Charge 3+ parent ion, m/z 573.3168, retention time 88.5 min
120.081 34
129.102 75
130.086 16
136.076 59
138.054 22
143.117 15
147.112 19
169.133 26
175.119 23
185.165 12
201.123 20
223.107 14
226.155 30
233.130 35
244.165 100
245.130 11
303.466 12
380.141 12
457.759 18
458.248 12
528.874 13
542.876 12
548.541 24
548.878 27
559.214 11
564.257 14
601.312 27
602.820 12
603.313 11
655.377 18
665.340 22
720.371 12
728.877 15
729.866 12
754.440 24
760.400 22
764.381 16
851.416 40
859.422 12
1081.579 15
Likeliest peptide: IKINGEVLSYELDPK (99%)
Calculated mass: 1716.9298 Da; Error: -0.7 ppm; Cleavages seen: 7 of 14; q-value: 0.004
Labelled peaks:
120.081 34 ?
129.102 75 y1-18
130.086 16 y1-17
136.076 59 imm(Y)
138.054 22 ?
143.117 15 ?
147.112 19 y1
169.133 26 b3-18^2
175.119 23 ?
185.165 12 ?
201.123 20 LS internal
223.107 14 ?
226.155 30 b4-18^2
233.130 35 ?
244.165 100 y2
245.130 11 ?
303.466 12 ?
380.141 12 SYE internal
457.759 18 ?
458.248 12 ?
528.874 13 ?
542.876 12 ?
548.541 24 ?
548.878 27 ?
559.214 11 ?
564.257 14 ?
601.312 27 y5
602.820 12 ?
603.313 11 ?
655.377 18 b6
665.340 22 ?
720.371 12 ?
728.877 15 b13-18^2
729.866 12 y13-18^2
754.440 24 b7
760.400 22 ?
764.381 16 y6
851.416 40 y7
859.422 12 ?
1081.579 15 ?

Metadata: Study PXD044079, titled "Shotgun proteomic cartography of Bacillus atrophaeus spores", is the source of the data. The sample was prepared from Bacillus atrophaeus ATCC 9372. Sample details: strain: ATCC 9372; material: spores; extract: SDS-PAGE single band, trypsin digest. Proteins were proteolysed with trypsin. Measured on Q Exactive HF.